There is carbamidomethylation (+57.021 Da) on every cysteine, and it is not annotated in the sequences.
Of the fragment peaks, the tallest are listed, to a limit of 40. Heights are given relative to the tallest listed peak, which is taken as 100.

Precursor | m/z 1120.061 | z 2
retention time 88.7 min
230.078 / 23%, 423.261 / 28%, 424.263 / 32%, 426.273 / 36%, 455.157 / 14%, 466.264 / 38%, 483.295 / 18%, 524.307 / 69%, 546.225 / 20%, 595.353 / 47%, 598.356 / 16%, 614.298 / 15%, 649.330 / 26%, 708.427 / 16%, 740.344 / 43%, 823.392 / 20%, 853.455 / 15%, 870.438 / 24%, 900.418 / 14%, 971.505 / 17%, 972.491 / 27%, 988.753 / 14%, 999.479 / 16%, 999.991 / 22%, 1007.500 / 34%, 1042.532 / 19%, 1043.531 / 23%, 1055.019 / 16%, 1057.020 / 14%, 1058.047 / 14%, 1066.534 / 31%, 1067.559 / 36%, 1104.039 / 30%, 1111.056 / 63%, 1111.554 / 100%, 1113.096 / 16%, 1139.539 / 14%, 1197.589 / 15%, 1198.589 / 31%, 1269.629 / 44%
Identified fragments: internal ND (230.08), y3+ (423.26), b4+ (426.27), b5-NH3+ (466.26), b5+ (483.30), y4+ (524.31), y5+ (595.35), y6+ (708.43), b7-NH3+ (740.34), b8+ (870.44), b9+ (971.51), y18++ (999.48), b10+ (1042.53), b10+ iso1 (1043.53), y9+ (1066.53), parent-H2O++ (1111.06), parent-NH3++ (1111.55), y10+ (1197.59), b12-H2O+ (1269.63)
Rank 1: QLALGNCLTAMNDELATLYK
Confidence in the match: confident
Also possible: n/a
Mods: only the fixed ones
Molecular formula: C96H159N25O32S2
Intensity explained: 60%
Cleavages seen: 11 of 19
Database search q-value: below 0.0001
Observed mass: 2238.107 Da
Order not fixed by the main ion series: Q1-L2, A3-L4, N6-L8, N12-E14, L18-K20

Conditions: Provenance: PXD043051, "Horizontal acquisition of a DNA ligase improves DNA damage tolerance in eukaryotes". Sample organism: Adineta vaga. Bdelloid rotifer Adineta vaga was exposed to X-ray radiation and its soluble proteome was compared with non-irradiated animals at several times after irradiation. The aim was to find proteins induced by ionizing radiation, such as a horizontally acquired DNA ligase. Sample details: material: whole animal soluble protein extract. Protease: trypsin. Instrument for these spectra: timsTOF Pro.